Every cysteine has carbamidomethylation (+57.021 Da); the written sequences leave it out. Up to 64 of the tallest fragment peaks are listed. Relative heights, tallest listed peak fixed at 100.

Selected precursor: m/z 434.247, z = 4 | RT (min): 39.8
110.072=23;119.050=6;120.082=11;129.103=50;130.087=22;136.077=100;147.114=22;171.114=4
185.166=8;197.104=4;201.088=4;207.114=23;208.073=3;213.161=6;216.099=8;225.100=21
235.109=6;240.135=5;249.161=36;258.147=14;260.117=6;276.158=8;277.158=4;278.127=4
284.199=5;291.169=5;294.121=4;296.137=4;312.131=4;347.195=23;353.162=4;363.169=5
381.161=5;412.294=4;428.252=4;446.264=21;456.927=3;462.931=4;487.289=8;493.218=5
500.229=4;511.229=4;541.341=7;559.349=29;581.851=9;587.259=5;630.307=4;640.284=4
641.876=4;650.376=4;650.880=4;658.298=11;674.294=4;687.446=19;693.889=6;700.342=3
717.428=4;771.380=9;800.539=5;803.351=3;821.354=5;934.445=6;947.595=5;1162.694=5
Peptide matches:
1. LYASHSQFIKLVAEK | very high
PTMs: none; Formula: C81H128N20O22; Monoisotopic mass: 1732.9512 Da; Bonds covered: 12 of 14; Protein: ADP-ribose pyrophosphatase, mitochondrial (NUDT9, Q9BW91); Position in protein: 320-334; Organism: Homo sapiens; Precursor neutral mass: 1732.959 Da; Residues the ladder does not order: L1-Y2, S6-Q7
Annotated peaks: 110.072: immonium H, 120.082: immonium F, 129.103: y1-H2O, 130.087: y1-NH3, 136.077: immonium Y, 147.114: y1, 171.114: VA internal, 185.166: LV-CO internal, 197.104: SH-CO internal, 201.088: AE internal, 207.114: YA-CO internal, 213.161: LV internal, 216.099: SQ internal, 225.100: SH internal, 235.109: YA internal, 249.161: a2, 258.147: y2-H2O, 276.158: y2, 277.158: b2, 278.127: ASH-H2O internal, 284.199: LVA internal, 294.121: SHS-H2O internal, 296.137: ASH internal, 312.131: SHS internal, 347.195: y3, 353.162: HSQ internal, 363.169: SQF internal, 412.294: KLVA internal, 428.252: y4-H2O, 446.264: y4, 462.931: y12 3+, 500.229: HSQF internal, 541.341: y5-H2O, 559.349: y5, 581.851: y10 2+, 641.876: y11-NH3 2+, 650.376: y11 2+, 650.880: y11 2+ iso1, 687.446: y6, 693.889: y12 2+, 800.539: y7, 934.445: b8, 947.595: y8, 1162.694: y10

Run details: The sample material stems from Homo sapiens. Digestion of the proteins employed trypsin. Fragmentation was carried out by HCD.